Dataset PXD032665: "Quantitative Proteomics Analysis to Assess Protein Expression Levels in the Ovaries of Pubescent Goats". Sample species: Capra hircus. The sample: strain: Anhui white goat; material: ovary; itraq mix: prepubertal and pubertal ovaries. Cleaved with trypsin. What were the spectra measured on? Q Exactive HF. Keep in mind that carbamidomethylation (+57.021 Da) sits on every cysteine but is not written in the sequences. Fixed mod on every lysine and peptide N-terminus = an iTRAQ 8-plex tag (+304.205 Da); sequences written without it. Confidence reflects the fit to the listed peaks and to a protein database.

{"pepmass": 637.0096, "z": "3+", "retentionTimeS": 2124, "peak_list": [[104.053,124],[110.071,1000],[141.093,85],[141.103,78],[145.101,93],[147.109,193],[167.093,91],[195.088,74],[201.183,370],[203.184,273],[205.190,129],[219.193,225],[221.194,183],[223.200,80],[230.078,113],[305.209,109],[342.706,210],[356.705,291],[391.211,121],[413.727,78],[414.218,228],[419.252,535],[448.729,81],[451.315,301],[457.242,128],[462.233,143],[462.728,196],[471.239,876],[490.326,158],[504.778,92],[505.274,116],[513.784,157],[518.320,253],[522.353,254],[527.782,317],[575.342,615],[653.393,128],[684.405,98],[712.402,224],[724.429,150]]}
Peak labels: {"451.315": "y1 +K", "522.353": "y2 +A", "653.393": "y3 +M", "724.429": "y4 +A", "419.252": "b1 +N", "518.320": "b2 +V", "575.342": "b3 +G", "712.402": "b4 +H", "356.705": "b4(2+)", "413.727": "b5(2+) +N", "471.239": "b6(2+) +N(deam)", "527.782": "b7(2+) +L", "462.233": "b6-H2O(2+)", "462.728": "b6-NH3(2+)", "490.326": "a2", "684.405": "a4", "167.093": "internal GH-CO", "195.088": "internal GH", "230.078": "internal NN(deam)", "104.053": "immonium M", "110.071": "immonium H", "305.209": "cleaved tag"}
Peptide: NVGHNN(deam)LMAMAK (favoured, 70%) or NVGHN(deam)NLMAMAK (outside chance, 30%)
Positional isomers that this scan does not fully resolve.
From protein: Uncharacterized protein (LOC102189753, A0A452FKE5); Protein positions: 1191-1202; Neutral mass: 1908.007 Da